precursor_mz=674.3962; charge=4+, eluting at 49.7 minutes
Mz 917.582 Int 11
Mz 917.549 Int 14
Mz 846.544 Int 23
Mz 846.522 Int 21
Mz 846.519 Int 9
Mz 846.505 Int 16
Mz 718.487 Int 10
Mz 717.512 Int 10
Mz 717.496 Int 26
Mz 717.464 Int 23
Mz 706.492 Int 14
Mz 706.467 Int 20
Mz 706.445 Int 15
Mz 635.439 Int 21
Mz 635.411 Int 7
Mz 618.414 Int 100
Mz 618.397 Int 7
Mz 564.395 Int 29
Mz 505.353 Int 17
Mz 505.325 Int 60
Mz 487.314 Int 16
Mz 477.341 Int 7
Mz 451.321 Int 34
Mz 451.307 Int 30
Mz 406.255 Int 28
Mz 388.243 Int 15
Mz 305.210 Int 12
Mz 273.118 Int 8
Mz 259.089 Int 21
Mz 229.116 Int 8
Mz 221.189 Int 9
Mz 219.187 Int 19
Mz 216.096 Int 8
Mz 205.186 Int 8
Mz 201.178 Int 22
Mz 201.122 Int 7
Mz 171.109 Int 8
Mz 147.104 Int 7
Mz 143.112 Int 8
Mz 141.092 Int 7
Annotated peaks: 171.109 is int GI | 201.122 is int SI | 216.096 is int NT | 229.116 is int VE | 273.118 is int GNT | 305.210 is intact tag | 406.255 is b1+ | 451.321 is y1+ | 477.341 is a2+ | 487.314 is b2-H2O+ | 505.325 is b2+ | 564.395 is y2+ | 618.414 is b3+ | 635.439 is y3+ | 706.467 is y4+ | 717.464 is b4+ | 846.522 is b5+ | 917.549 is b6+
Ranking:
#1 (itraq8)-TVLVEATSGNTGIGLASIAALK(itraq8) 90%
Elemental formula: C105[13C]14H208N30[15N]2O37
Calculated mass: 2693.5789 Da
Mass error: -8.6 ppm
Backbone bonds with an ion: 10 of 21
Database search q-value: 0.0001
Residues the ladder does not order: T7-I18

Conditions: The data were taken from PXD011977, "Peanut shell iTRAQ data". Sample origin: Arachis hypogaea. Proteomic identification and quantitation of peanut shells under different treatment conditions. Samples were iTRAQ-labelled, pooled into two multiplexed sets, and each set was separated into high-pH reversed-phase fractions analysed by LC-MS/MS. The sample: run type: fraction series; material: shell; extract: high-pH reversed-phase peptide fraction; itraq channels: mixed treatment conditions. Protein digestion was performed with trypsin. Source instrument: TripleTOF 5600.